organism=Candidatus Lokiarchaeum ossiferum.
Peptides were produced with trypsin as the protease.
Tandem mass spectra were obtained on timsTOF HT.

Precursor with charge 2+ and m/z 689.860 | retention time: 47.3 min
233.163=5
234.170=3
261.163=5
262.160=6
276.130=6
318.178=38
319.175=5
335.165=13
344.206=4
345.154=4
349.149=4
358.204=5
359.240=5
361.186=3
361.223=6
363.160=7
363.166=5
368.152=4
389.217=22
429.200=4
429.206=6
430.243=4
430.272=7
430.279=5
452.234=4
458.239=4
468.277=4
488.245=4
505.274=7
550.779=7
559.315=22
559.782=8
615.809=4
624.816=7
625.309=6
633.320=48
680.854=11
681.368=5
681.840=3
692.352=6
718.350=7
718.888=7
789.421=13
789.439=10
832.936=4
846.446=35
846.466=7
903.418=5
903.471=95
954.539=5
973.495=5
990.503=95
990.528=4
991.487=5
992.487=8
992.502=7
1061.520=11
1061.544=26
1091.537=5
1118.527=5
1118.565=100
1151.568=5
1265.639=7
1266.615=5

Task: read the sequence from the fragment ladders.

The 2+ precursor at m/z 689.860 corresponds to a neutral mass of 1377.705 Da.

y series, reading in from the C-terminus, initial value water plus a proton (19.018):
y? 359.240: +340.222 = an unread stretch
y? 430.279: +71.039 = A
y? 559.315: +129.036 = E
y? 789.421: +230.106 = tentatively E + T, or M + V, order unknown
y? 846.446: +57.025 = G
y? 903.471: +57.025 = G
y? 990.503: +87.032 = S
y? 1061.544: +71.041 = A
y? 1118.565: +57.021 = G
y? 1265.639: +147.074 = F
Gap from the last y ion to MH+: 113.07 = L/I

b series, N-terminal end first, starting from the mass of a proton (1.007):
b2 261.163: +260.156 = tentatively F + L/I, order unknown
b3 318.178: +57.015 = G
b4 389.217: +71.039 = A
b? 1091.537: +702.320 = an unread stretch
End of the b ladder to MH+ - H2O: 269.17 = an unread stretch

Between the cleavages of b 1091.537 and y 359.240, by the precursor mass: 71.06 = A

Reading, N- to C-terminus: LFGASGG<gap 230.106>EAA<gap 269.17> (unresolved stretches are given as masses). Read L as L or I.

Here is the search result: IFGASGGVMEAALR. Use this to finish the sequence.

Gap 230.106 -> VM (230.109)
Gap 269.17 -> LR (269.185)
Total: 1377.707 Da calculated, 1377.705 Da from the precursor.

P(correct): 99%
Fragment matches:
  233.163 a2
  261.163 b2
  318.178 b3
  359.240 y3
  361.223 a4
  363.166 int. FGAS
  389.217 b4
  430.279 y4
  452.234 y9++
  458.239 b5-H2O
  550.779 y12-H2O++
  559.315 y5
  559.782 y12++
  624.816 y13-NH3++
  633.320 y13++
  680.854 precursor-H2O++
  789.421 y7
  846.446 y8
  903.471 y9
  973.495 y10-NH3
  990.503 y10
  1061.544 y11
  1091.537 b12
  1118.565 y12
  1265.639 y13